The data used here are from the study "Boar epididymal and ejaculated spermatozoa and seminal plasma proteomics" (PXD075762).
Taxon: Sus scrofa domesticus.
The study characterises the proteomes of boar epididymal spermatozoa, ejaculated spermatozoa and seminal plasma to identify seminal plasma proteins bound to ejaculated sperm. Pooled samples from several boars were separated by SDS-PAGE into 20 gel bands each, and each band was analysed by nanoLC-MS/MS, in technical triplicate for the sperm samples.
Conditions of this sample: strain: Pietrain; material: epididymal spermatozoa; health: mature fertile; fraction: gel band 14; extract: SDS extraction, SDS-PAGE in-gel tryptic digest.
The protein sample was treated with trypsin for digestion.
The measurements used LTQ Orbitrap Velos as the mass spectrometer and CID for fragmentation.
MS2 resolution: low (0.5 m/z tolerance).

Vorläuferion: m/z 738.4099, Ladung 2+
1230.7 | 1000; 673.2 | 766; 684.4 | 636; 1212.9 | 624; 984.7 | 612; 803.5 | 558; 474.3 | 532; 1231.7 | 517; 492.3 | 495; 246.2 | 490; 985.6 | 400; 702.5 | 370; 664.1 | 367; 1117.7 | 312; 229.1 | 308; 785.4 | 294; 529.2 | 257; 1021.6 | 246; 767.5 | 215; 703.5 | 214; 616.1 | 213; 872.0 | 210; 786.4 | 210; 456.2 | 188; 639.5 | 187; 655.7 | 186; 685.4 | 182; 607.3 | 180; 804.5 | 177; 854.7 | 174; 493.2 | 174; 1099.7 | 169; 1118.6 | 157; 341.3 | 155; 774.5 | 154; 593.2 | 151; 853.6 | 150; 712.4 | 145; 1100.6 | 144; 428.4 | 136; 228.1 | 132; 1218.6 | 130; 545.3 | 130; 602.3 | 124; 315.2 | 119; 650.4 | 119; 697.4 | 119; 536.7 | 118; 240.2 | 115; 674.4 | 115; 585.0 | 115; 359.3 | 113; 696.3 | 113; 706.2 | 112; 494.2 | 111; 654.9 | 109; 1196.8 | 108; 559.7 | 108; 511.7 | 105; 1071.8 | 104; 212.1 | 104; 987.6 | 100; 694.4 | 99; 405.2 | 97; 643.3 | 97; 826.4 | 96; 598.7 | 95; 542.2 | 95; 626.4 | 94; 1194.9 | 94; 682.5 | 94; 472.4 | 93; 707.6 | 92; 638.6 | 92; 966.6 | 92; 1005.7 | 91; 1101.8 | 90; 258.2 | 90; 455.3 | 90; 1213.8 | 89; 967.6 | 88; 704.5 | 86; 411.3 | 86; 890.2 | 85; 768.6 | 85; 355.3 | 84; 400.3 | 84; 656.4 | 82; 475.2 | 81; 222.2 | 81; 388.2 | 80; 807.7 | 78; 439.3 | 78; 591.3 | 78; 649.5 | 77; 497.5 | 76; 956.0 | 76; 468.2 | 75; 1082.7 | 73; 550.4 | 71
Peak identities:
229.1	y2-NH3
240.2	b2-H2O
246.2	y2
258.2	b2
341.3	y3-H2O
359.3	y3
388.2	b3-NH3
405.2	b3
455.3	y4-NH3
472.4	y4
474.3	b4-H2O
492.3	b4
493.2	b4 iso1
550.4	b10-H2O++
656.4	y6-NH3
684.4	b6-H2O
702.5	b6
703.5	b6 iso1
774.5	y7
803.5	b7
804.5	b7 iso1
966.6	y9-H2O
984.7	y9
985.6	y9 iso1
1071.8	y10
1099.7	b10-H2O
1117.7	b10
1118.6	b10 iso1
1218.6	y11
1230.7	b11
1231.7	b11 iso1
Potential peptides:
* EKFSPLTSNLINL (almost certain, 99%)
Modifications: none
Chemical formula: C67H110N16O21
Mass error: +1.4 ppm
Neutral mass: 1474.805 Da
Cleavage: one end was not made by the enzyme